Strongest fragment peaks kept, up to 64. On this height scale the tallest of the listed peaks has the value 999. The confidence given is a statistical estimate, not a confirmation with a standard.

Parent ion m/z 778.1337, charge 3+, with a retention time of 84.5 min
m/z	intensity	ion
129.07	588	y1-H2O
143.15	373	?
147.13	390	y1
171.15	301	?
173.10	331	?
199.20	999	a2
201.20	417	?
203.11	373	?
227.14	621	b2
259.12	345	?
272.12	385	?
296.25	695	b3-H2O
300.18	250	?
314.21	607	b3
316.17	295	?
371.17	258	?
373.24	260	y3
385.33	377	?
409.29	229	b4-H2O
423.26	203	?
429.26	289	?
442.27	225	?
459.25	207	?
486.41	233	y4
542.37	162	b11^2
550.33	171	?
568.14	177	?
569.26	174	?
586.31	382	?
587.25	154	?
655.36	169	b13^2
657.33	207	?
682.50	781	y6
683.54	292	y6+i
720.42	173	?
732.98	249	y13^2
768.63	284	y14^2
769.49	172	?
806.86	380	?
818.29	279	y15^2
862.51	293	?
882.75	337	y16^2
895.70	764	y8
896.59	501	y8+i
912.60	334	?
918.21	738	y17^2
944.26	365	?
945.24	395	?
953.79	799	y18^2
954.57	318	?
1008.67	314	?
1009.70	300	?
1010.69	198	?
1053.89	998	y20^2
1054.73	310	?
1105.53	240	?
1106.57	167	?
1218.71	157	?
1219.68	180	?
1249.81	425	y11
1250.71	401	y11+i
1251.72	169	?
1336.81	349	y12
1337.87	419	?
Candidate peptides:
- ILSIAAEVAKSPEQNVPVILLK | very high
PTMs: none; Calculated monoisotopic mass: 2331.3777 Da; Precursor error: +0.7 ppm; Explained intensity: 53%; Backbone bonds with an ion: 16 of 21; Protein match: IQ calmodulin-binding motif-containing protein 1 (IQCB1, Q15051); Taxon: Homo sapiens; Measured neutral mass: 2331.379 Da

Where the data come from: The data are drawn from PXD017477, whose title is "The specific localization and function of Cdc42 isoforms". Taxon: Homo sapiens. Recorded for this sample: strain: HEK; material: cell lysate; extract: GFP-Trap immunoprecipitation, on-bead trypsin/LysC digest; time: 2 days after transfection. For digestion, trypsin was used. Spectra were recorded on Orbitrap Fusion using HCD fragmentation. Fragment masses are of low resolution, good to about 0.5 m/z.